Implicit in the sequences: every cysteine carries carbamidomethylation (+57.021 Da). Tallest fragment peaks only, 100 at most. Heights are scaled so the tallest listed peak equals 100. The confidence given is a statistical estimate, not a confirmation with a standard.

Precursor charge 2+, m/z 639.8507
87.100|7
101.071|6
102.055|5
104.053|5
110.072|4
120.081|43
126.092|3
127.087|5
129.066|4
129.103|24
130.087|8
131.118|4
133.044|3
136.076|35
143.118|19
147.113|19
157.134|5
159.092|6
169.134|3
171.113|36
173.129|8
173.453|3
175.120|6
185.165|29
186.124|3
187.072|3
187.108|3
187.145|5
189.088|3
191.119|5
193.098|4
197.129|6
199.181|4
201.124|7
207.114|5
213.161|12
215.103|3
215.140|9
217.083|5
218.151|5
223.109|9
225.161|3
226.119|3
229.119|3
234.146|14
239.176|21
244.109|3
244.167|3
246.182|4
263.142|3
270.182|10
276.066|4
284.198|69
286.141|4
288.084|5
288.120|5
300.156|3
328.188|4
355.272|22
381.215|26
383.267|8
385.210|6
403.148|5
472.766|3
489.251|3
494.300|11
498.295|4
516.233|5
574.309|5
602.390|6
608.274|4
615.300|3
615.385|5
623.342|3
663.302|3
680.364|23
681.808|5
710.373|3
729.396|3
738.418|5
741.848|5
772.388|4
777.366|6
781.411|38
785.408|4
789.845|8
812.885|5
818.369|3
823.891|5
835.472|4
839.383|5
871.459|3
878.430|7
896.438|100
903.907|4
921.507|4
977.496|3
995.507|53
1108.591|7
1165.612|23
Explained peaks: 102.055: immonium E, 120.081: immonium F, 129.103: y1-H2O, 130.087: y1-NH3, 143.118: a2, 147.113: y1, 171.113: b2, 185.165: internal-LV-CO, 187.072: internal-GE, 187.108: internal-VD-CO, 189.088: internal-DT-CO, 213.161: internal-LV, 215.103: internal-VD, 217.083: internal-DT, 234.146: y2, 270.182: internal-GLV, 284.198: b3, 288.120: internal-TGE, 300.156: internal-GEI, 328.188: internal-LVD, 355.272: a4, 381.215: y3, 383.267: b4, 385.210: internal-GLVD, 403.148: internal-DTGE, 489.251: y9-H2O++, 494.300: y4, 498.295: b5, 574.309: y11-H2O++, 623.342: y5, 680.364: y6, 781.411: y7, 785.408: b8, 878.430: y8-H2O, 896.438: y8, 977.496: y9-H2O, 995.507: y9, 1108.591: y10, 1165.612: y11
ID: IGLVDTGEIFSK, 0.99
Mods: none
Molecular formula: C58H95N13O19
Calculated mass: 1277.6867 Da
Precursor mass error: +0.1 ppm
Intensity explained: 67%
Backbone bonds with an ion: 11 of 11
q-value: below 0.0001
Precursor neutral mass: 1277.687 Da

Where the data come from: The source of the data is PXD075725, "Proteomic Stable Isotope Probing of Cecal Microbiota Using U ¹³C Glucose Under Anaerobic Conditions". The sample: organism: mouse cecal microbiota; treatment: 100% U-13C glucose labelling; medium: deoxygenated M9 medium with 0.3 g/L sodium thioglycolate; setting: anaerobic incubation. The proteins underwent trypsin digestion. The spectra come from Orbitrap Fusion Lumos, and fragmentation was by HCD.